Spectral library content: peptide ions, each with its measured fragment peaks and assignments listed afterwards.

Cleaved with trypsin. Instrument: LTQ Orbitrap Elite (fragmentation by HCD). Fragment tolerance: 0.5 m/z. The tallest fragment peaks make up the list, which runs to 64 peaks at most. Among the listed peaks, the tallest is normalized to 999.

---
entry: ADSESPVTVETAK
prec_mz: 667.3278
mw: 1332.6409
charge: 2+
msms:
  141.07: 98
  147.04: 42  # y1
  149.03: 65
  159.07: 98  # a2
  166.99: 40
  169.04: 82  # b2-18
  187.05: 267  # b2
  189.08: 75
  197.18: 46
  199.15: 85
  203.03: 45
  217.05: 195
  218.12: 52  # y2
  221.12: 63
  225.07: 54
  256.14: 145  # b3-18
  274.11: 175  # b3
  284.12: 53
  285.02: 73
  286.16: 92
  298.19: 84
  304.20: 146
  314.17: 101
  319.22: 110  # y3
  332.15: 43
  341.07: 212
  355.08: 152
  357.17: 97
  358.93: 405
  360.00: 44
  367.12: 75
  375.14: 47  # a4
  385.18: 142  # b4-18
  401.16: 62
  403.09: 50  # b4
  419.01: 51
  422.92: 177  # y8^2
  429.04: 143
  430.25: 79
  448.31: 181  # y4
  454.18: 49
  457.32: 90  # y9-18^2
  466.28: 122  # y9^2
  472.15: 131  # b5-18
  484.25: 46
  490.11: 53  # b5
  526.21: 72
  547.32: 98  # y5
  565.25: 56
  613.46: 49
  627.39: 58
  648.37: 300  # y6
  649.42: 102  # y6 13C
  680.30: 54
  747.45: 94  # y7
  826.49: 56  # y8-18
  844.59: 999  # y8
  845.54: 341  # y8 13C
  931.55: 635  # y9
  932.58: 219  # y9 13C
  1060.63: 67  # y10
  1061.67: 47  # y10 13C
  1147.61: 133  # y11
  1148.61: 69  # y11 13C
How sure: 99%

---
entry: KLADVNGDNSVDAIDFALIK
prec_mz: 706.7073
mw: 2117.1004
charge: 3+
msms:
  157.15: 104  # b3^2
  159.09: 112
  185.11: 98
  187.14: 138
  243.13: 99
  300.17: 170
  373.31: 94  # y3
  409.23: 136
  410.27: 98
  428.20: 144
  447.20: 101
  455.39: 83
  476.45: 103
  485.61: 120
  490.37: 118
  498.97: 502  # b10-18^2
  507.63: 239
  508.24: 176
  522.24: 184
  527.27: 132  # b5
  534.58: 127
  548.38: 96  # b11-18^2
  591.40: 157  # y5
  592.39: 93
  606.41: 116
  614.64: 149
  618.82: 190
  621.28: 129
  633.25: 153
  641.35: 169  # b6 or b13-18^2
  650.77: 82
  674.50: 155
  695.11: 113
  746.41: 103
  784.53: 82
  792.53: 85
  795.57: 90
  813.43: 198  # b8
  819.55: 340  # y7
  820.55: 224  # y7 13C
  824.55: 259
  825.25: 215
  852.32: 83
  860.53: 161
  890.52: 153  # y8
  891.52: 215
  927.54: 239  # b9
  928.55: 185
  956.63: 88
  967.69: 105
  996.55: 301  # b10-18
  997.59: 259
  1005.64: 999  # y9
  1006.62: 739  # y9 13C
  1007.58: 228
  1013.72: 93
  1014.55: 390  # b10
  1015.51: 186  # b10 13C
  1016.37: 144
  1077.61: 117
  1104.70: 115  # y10
  1105.67: 123
  1286.74: 112
  1287.77: 129  # y12-18
How sure: 99%